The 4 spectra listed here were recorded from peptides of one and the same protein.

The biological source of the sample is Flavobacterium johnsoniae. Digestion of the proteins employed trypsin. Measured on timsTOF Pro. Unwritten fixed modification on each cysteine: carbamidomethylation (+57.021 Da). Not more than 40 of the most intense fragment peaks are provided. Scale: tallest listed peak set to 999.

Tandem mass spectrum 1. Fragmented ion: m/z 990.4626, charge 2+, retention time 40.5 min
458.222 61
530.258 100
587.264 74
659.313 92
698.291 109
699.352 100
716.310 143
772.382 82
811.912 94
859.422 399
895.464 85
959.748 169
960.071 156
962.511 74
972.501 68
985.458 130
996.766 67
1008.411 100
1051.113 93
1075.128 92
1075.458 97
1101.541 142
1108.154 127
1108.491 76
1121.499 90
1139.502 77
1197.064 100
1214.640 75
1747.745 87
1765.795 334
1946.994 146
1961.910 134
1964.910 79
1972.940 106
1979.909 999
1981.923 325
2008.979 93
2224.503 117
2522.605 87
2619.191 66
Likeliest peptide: TLQDEEYEISLEGYYK
Reliability: confident, 99%
What each peak is:
458.222: b4+
530.258: y4+
587.264: b5+
698.291: b6-H2O+
716.310: b6+
772.382: y6+
859.422: y7+
972.501: y8+
1008.411: b8+
1101.541: y9+
1121.499: b9+
1747.745: y14-H2O+
1765.795: y14+
1979.909: parent+

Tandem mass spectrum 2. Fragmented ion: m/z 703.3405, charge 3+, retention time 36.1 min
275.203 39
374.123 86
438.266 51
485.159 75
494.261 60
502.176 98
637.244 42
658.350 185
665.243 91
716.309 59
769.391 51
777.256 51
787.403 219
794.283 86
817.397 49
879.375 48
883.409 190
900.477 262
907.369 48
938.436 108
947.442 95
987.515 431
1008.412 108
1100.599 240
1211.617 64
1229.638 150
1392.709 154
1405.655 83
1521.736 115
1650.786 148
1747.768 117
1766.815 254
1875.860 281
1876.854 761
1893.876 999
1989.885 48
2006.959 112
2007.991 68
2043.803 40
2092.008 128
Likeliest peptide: TLQDEEYEISLEGYYKK
Reliability: confident, 99%
What each peak is:
275.203: y2+
438.266: y3+
494.261: y8++
502.176: int QDEE
658.350: y5+
716.309: b6+
769.391: y6-H2O+
787.403: y6+
817.397: y13-NH3++
879.375: b7+
883.409: y14++
900.477: y7+
938.436: y15-H2O++
947.442: y15++
987.515: y8+
1008.412: b8+
1100.599: y9+
1211.617: y10-H2O+
1229.638: y10+
1392.709: y11+
1521.736: y12+
1650.786: y13+
1875.860: y15-H2O+
1876.854: y15-NH3+
1893.876: y15+
2006.959: y16+

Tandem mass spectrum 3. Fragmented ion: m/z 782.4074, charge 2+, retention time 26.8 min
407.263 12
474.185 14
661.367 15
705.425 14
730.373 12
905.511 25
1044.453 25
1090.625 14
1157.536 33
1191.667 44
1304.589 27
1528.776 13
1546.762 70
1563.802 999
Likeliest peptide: NEETGKAEANIFIK
Reliability: confident, 99%
What each peak is:
407.263: y3+
474.185: b4+
705.425: y6+
905.511: y8+
1044.453: b10+
1090.625: y10+
1157.536: b11+
1191.667: y11+
1563.802: parent+

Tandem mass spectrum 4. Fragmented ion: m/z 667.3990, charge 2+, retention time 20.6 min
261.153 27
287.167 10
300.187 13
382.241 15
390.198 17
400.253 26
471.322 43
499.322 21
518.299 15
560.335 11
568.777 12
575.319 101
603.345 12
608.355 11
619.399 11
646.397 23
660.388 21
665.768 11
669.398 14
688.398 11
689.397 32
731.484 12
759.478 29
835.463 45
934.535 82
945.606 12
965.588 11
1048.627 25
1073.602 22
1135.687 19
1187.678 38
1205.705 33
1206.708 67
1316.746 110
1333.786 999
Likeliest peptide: KASIVFIGKENK
Reliability: confident, 99%
What each peak is:
261.153: y2+
287.167: b3+
382.241: b4-H2O+
390.198: y3+
400.253: b4+
499.322: b5+
518.299: y4+
575.319: y5+
603.345: y11++
646.397: b6+
688.398: y6+
731.484: a7+
759.478: b7+
835.463: y7+
934.535: y8+
1187.678: b11+
1205.705: y11+
1333.786: parent+

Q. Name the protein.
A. TonB-dependent Receptor Plug Domain (SAMN05444388_101504, A0A1M5GPF1).

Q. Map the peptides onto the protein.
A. KASIVFIGKENK (148-159), NEETGKAEANIFIK (174-187), TLQDEEYEISLEGYYK (704-719), TLQDEEYEISLEGYYKK (704-720).

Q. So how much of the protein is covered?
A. The peptides include 43 of the 928 residues of the protein (5%).